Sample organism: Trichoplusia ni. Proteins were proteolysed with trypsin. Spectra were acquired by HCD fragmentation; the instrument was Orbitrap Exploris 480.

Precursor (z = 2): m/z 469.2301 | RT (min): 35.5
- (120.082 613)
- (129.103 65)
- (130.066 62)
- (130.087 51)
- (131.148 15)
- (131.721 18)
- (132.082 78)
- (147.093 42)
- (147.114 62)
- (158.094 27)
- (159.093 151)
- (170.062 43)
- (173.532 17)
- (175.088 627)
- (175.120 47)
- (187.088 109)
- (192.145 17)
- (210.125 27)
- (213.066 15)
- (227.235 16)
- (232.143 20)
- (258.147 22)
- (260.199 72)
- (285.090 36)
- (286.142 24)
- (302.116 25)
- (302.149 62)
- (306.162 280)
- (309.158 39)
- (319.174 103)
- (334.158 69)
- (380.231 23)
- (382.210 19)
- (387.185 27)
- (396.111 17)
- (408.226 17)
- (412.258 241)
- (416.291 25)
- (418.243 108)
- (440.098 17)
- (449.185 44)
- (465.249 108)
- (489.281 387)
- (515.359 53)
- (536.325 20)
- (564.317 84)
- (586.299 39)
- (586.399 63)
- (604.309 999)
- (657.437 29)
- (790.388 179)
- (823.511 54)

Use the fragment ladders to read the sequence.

Precursor m/z 469.2301 at 2+ works out to 936.446 Da neutral mass.

y series, C-terminal end first, starting from the mass of water plus a proton (19.018):
y1 175.120: +156.102 = R
y2 232.143: +57.023 = G
y3 319.174: +87.031 = S
y4 418.243: +99.069 = V
y5 489.281: +71.038 = A
y6 604.309: +115.028 = D
y7 790.388: +186.079 = W
What remains between the final y ion and the whole peptide (MH+)? 147.06 = F

b series, N-terminal residue first, counted from a proton (1.007):
b2 334.158: +333.151 = perhaps F + W (order unknown)
b3 449.185: +115.027 = D

The peptide in the match is FWDAVSGR, at 936.445 Da by calculation.

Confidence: 99%
Peak annotations: 120.082 imm(F), 158.094 y1-NH3, 159.093 imm(W), 175.120 y1, 232.143 y2, 258.147 int(AVS), 286.142 int(DAV), 302.116 int(WD), 302.149 y3-NH3, 306.162 a2, 319.174 y3, 334.158 b2, 387.185 y7-NH3++, 418.243 y4, 449.185 b3, 489.281 y5, 586.299 y6-H2O, 604.309 y6, 790.388 y7